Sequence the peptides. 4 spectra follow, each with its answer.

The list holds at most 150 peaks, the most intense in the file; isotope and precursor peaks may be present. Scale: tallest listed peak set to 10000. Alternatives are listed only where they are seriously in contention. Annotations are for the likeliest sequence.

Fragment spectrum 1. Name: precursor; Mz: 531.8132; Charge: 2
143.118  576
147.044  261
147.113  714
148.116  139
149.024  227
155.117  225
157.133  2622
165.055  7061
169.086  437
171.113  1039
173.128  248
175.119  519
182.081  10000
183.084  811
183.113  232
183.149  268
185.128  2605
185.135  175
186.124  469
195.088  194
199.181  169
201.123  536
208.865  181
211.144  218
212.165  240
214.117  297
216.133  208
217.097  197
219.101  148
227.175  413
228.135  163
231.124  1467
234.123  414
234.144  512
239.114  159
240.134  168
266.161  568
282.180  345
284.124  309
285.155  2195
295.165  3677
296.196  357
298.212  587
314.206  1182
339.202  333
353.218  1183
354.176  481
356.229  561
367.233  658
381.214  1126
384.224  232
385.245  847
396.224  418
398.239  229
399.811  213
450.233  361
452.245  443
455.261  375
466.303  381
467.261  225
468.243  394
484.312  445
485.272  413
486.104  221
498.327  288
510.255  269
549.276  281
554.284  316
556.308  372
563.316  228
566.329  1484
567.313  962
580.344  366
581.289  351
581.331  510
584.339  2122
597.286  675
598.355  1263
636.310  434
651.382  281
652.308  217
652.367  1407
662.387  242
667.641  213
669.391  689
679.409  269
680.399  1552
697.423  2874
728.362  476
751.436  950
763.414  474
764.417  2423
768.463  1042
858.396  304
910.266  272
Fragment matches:
mz,ion
182.081,y1+
295.165,y2+
679.409,y6+
171.113,b2+
285.155,b3+
384.224,b4+
584.339,b6+
697.423,b7+
768.463,b8+
566.329,b6-H2O+
567.313,b6-NH3+
680.399,b7-NH3+
751.436,b8-NH3+
143.118,a2+
356.229,a4+
296.196,int SLL-H2O
298.212,int LLA
314.206,int SLL
385.245,int SLLA
183.084,y1+ 13C
Best candidate: VANVSLLALY 0.99

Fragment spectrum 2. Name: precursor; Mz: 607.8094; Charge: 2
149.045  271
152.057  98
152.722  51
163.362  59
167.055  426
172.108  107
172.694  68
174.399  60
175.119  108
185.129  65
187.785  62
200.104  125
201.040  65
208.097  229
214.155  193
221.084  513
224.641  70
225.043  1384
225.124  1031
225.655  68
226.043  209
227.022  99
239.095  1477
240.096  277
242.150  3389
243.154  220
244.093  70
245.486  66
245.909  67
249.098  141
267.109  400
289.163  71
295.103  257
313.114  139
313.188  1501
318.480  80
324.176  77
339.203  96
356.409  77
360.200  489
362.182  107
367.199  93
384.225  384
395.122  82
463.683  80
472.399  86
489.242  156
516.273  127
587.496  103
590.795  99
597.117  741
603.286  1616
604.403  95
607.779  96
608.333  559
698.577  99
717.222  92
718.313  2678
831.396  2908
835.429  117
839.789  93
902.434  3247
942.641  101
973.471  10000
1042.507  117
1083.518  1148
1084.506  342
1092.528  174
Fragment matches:
mz,ion
175.119,y1+
289.163,y3+
360.200,y4+
489.242,y5+
603.286,y6+
718.313,y7+
831.396,y8+
902.434,y9+
973.471,y10+
242.150,b2+
313.188,b3+
384.225,b4+
1083.518,y11-H2O+
1084.506,y11-NH3+
225.124,b2-NH3+
367.199,b4-NH3+
214.155,a2+
172.108,int QA-CO
185.129,int AL
200.104,int QA
244.093,int NE
243.154,b2+ 13C
Best candidate: LQAALDNEAGGR 0.99

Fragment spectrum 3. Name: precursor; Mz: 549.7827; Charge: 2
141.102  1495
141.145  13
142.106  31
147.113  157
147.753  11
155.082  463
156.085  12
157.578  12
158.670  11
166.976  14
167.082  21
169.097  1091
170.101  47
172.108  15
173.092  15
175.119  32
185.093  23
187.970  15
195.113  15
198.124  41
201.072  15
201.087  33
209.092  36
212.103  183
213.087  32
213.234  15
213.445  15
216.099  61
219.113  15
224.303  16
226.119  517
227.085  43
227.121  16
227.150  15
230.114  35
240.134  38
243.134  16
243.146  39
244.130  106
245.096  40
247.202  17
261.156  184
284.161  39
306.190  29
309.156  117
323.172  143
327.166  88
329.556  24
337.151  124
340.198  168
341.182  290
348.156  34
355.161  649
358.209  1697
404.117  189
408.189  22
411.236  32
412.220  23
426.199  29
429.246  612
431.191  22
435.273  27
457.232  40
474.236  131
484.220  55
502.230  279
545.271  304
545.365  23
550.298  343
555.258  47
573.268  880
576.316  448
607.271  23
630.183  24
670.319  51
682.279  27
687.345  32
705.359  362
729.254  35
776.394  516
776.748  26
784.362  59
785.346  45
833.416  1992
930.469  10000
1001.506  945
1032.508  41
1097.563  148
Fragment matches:
mz,ion
147.113,y1+
261.156,y2+
358.209,y3+
429.246,y4+
576.316,y5+
705.359,y6+
776.394,y7+
833.416,y8+
930.469,y9+
1001.506,y10+
169.097,b2+
323.172,b4+
670.319,b7+
243.146,y2-H2O+
244.130,y2-NH3+
340.198,y3-H2O+
341.182,y3-NH3+
411.236,y4-H2O+
412.220,y4-NH3+
687.345,y6-H2O+
141.102,a2+
155.082,int PG
173.092,int AE-CO
201.087,int AE
212.103,int PN
219.113,int FA
226.119,int APG
348.156,int AEF
355.161,int PGAE
502.230,int PGAEF
573.268,int PGAEFA
142.106,a2+ 13C
156.085,int PG 13C
170.101,b2+ 13C
227.121,int APG 13C
Best candidate: PAPGAEFAPNK 0.99

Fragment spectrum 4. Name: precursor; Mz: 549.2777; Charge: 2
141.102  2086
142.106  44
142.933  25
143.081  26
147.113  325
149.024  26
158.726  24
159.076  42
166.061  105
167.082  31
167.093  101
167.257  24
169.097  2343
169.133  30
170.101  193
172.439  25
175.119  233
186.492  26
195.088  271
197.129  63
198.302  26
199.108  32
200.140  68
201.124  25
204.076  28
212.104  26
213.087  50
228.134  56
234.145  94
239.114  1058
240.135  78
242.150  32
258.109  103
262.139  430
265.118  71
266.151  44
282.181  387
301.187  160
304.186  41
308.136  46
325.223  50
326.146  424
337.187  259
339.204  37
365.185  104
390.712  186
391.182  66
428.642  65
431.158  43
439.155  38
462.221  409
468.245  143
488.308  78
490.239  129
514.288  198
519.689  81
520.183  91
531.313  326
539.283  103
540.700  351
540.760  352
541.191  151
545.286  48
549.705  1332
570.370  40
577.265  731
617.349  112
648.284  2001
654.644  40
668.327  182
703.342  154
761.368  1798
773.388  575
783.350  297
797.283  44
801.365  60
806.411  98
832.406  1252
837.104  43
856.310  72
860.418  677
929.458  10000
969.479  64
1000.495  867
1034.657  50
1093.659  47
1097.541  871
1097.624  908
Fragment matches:
mz,ion
147.113,y1+
262.139,y2+
391.182,y3+
462.221,y4+
648.284,y6+
761.368,y7+
832.406,y8+
929.458,y9+
1000.495,y10+
169.097,b2+
266.151,b3+
337.187,b4+
141.102,a2+
540.760,precursor-NH3++
1097.541,precursor+
240.135,int APA
242.150,int AIG
258.109,int GEA
282.181,int PAI
339.204,int PAIG
468.245,int PAIGE
539.283,int PAIGEA
142.106,a2+ 13C
170.101,b2+ 13C
Best candidate: PAPAIGEAEDK 0.99

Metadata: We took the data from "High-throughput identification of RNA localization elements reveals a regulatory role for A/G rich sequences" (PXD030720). Taxon: Mus musculus. Peptides were generated by digestion with trypsin. The experiment used Q Exactive HF as its mass spectrometer. The software merged each recognised isotope cluster into one peak at charge 1.